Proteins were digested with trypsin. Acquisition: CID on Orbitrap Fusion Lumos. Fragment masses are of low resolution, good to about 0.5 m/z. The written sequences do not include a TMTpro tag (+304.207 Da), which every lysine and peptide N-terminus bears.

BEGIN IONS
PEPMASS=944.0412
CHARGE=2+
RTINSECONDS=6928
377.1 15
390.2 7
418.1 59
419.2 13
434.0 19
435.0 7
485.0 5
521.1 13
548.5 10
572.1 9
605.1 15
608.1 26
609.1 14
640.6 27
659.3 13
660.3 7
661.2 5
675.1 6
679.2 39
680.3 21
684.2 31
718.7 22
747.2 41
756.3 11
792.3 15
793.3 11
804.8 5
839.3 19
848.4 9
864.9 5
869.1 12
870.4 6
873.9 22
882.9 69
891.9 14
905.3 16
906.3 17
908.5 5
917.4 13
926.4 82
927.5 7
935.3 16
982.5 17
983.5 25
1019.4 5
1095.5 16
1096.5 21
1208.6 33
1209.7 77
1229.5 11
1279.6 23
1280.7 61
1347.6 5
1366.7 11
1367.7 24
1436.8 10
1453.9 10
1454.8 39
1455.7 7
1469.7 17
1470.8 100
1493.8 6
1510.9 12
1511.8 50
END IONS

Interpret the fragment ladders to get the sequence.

With a charge of 2+, the precursor at m/z 944.0412 amounts to 1886.068 Da as a neutral molecule.

Take water plus a proton (19.018) as the start and read the y series from the C-terminus:
y(n) 377.1: +358.1 = an open gap
y(n) 434.0: +56.9 = G
y(n) 521.1: +87.1 = S
y(n) 608.1: +87.0 = S
y(n) 679.2: +71.1 = A
y(n) 792.3: +113.1 = L/I
y(n) 905.3: +113.0 = L/I
y(n) 1469.7: +564.4 = an open gap
From the end of the y ladder to the whole peptide (MH+): 417.4 = L/I with the terminal +304.21

We read the b series from the N-terminus, starting from a proton (1.007):
b1 418.1: +417.1 = L/I with the terminal +304.21
b3 572.1: +154.0 = a gap, perhaps G + P
b4 659.3: +87.2 = S
b5 756.3: +97.0 = P
b7 982.5: +226.2 = a gap, perhaps E + P, or L/I + L/I
b8 1095.5: +113.0 = L/I
b9 1208.6: +113.1 = L/I
b10 1279.6: +71.0 = A
b11 1366.7: +87.1 = S
b12 1453.9: +87.2 = S
b13 1510.9: +57.0 = G
Between the last b ion and the whole peptide (MH+ - H2O): 358.2 = an open gap

Putting the steps together: L[154.0 Da]SP[226.2 Da]LLASSG[358.1 Da]. This is not a full sequence. Mass does not tell L from I, so L stands for either.

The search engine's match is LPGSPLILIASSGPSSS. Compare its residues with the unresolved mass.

Gap 154.0 -> PG (154.074)
Gap 226.2 -> LI (226.168)
Gap 358.1 -> PSSS (358.149)
Its calculated mass is 1886.069 Da, and the precursor gives 1886.068.

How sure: near certain
Peak identities:
  377.1 y4
  434.0 y5 +G
  521.1 y6 +S
  608.1 y7 +S
  679.2 y8 +A
  792.3 y9 +I
  905.3 y10 +L
  1469.7 y16
  418.1 b1 +L
  572.1 b3 +PG
  659.3 b4 +S
  756.3 b5 +P
  982.5 b7 +LI
  1095.5 b8 +L
  1208.6 b9 +I
  1279.6 b10 +A
  1366.7 b11 +S
  1453.9 b12 +S
  1510.9 b13 +G
  1493.8 b13-17
  390.2 a1
  419.2 b1 isotope
  435.0 y5 isotope
  660.3 b4 isotope
  680.3 y8 isotope